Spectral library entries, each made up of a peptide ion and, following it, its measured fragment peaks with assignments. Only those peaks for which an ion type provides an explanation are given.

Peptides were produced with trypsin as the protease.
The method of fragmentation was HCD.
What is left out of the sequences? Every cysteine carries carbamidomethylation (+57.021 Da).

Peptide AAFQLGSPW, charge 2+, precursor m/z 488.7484
70.066 ... 100 [imm(P)] / 84.045 ... 4 [imm(Q-NH3)] / 86.097 ... 59 [imm(L/I)] / 101.071 ... 10 [imm(Q)] / 115.087 ... 15 [a2] / 120.081 ... 65 [imm(F)] / 143.081 ... 12 [b2] / 157.097 ... 3 [internal SP-CO] / 159.091 ... 13 [imm(W)] / 185.092 ... 5 [internal SP]
191.117 ... 3 [internal AF-CO] / 205.097 ... 16 [y1] / 214.154 ... 3 [internal QL-CO] / 219.112 ... 3 [internal AF] / 242.149 ... 5 [internal QL] / 258.144 ... 1 [internal LGS] / 276.133 ... 21 [internal FQ] / 284.138 ... 4 [y2-H2O] / 290.149 ... 5 [b3] / 302.149 ... 91 [y2]
347.169 ... 6 [internal AFQ] / 386.201 ... 2 [internal QLGS] / 418.207 ... 4 [b4] / 460.250 ... 2 [internal AFQL] / 531.288 ... 2 [b5] / 657.330 ... 2 [b7-H2O]
Probability correct: 0.99

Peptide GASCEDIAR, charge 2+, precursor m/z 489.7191
84.044 ... 26 [imm(E-H2O)] / 86.096 ... 72 [imm(L/I)] / 88.039 ... 4 [imm(D)] / 101.071 ... 100 [a2] / 102.055 ... 13 [imm(E)] / 112.087 ... 3 [imm(R-NH3)] / 129.065 ... 48 [b2] / 133.043 ... 13 [imm(C(cam))] / 158.092 ... 12 [y1-NH3] / 175.118 ... 42 [y1]
198.087 ... 5 [b3-H2O] / 216.097 ... 8 [b3] / 229.130 ... 3 [y2-NH3] / 246.155 ... 27 [y2] / 359.239 ... 30 [y3] / 373.168 ... 6 [y6-H2O²⁺] / 382.172 ... 6 [y6²⁺] / 474.266 ... 34 [y4] / 585.297 ... 8 [y5-H2O] / 603.307 ... 35 [y5]
763.333 ... 4 [y6]
Probability correct: 0.99

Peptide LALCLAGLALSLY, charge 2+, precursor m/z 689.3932
133.042 ... 13 [imm(C(cam))] / 136.075 ... 93 [imm(Y)] / 157.133 ... 43 [a2] / 182.080 ... 100 [y1] / 185.127 ... 49 [b2] / 242.148 ... 14 [internal LAG] / 254.148 ... 59 [internal ALS-H2O] / 272.157 ... 12 [internal ALS] / 295.163 ... 31 [y2] / 298.210 ... 8 [b3]
313.184 ... 9 [internal AGLA] / 345.157 ... 23 [internal ALC] / 355.231 ... 6 [internal LAGL] / 387.203 ... 6 [internal LCL] / 458.240 ... 13 [b4] / 642.353 ... 6 [b6] / 699.382 ... 39 [b7] / 812.464 ... 18 [b8] / 883.500 ... 12 [b9]
Probability correct: 0.99

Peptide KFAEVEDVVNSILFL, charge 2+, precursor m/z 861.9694
120.080 ... 100 [imm(F)] / 132.101 ... 4 [y1] / 173.091 ... 2 [internal AE-CO] / 173.127 ... 5 [internal SI-CO] / 183.112 ... 6 [internal SI-H2O] / 184.071 ... 14 [internal NS-H2O] / 187.107 ... 4 [internal DV-CO] / 199.144 ... 2 [internal VV] / 201.086 ... 4 [internal AE] / 201.122 ... 7 [internal SI]
202.081 ... 10 [internal NS] / 214.117 ... 6 [internal VN] / 215.101 ... 4 [internal DV] / 219.112 ... 6 [internal FA] / 227.174 ... 2 [internal IL] / 229.117 ... 5 [internal EV] / 245.075 ... 4 [internal ED] / 261.158 ... 23 [y2-H2O] / 276.168 ... 4 [b2] / 279.169 ... 49 [y2]
283.139 ... 11 [internal VNS-H2O] / 297.155 ... 6 [internal NSI-H2O] / 301.150 ... 3 [internal VNS] / 314.208 ... 2 [internal SIL] / 315.165 ... 8 [internal NSI] / 326.133 ... 2 [internal VED-H2O] / 344.144 ... 9 [internal VED] / 347.206 ... 4 [b3] / 348.155 ... 4 [internal FAE] / 410.196 ... 3 [b7²⁺]
428.252 ... 4 [internal NSIL] / 443.211 ... 4 [internal VEDV] / 458.238 ... 5 [b4-H2O] / 459.732 ... 4 [b8²⁺] / 476.249 ... 6 [b4] / 575.315 ... 9 [b5] / 600.795 ... 19 [b11-H2O²⁺] / 609.802 ... 9 [b11²⁺] / 686.350 ... 3 [b6-H2O] / 704.362 ... 6 [b6]
802.367 ... 3 [b7-NH3] / 819.384 ... 19 [b7] / 900.447 ... 4 [b8-H2O] / 918.453 ... 37 [b8] / 999.511 ... 4 [b9-H2O] / 1017.524 ... 31 [b9] / 1131.583 ... 4 [b10] / 1200.573 ... 18 [b11-H2O] / 1218.607 ... 14 [b11] / 1313.664 ... 3 [b12-H2O]
1331.687 ... 5 [b12]
Probability correct: 0.99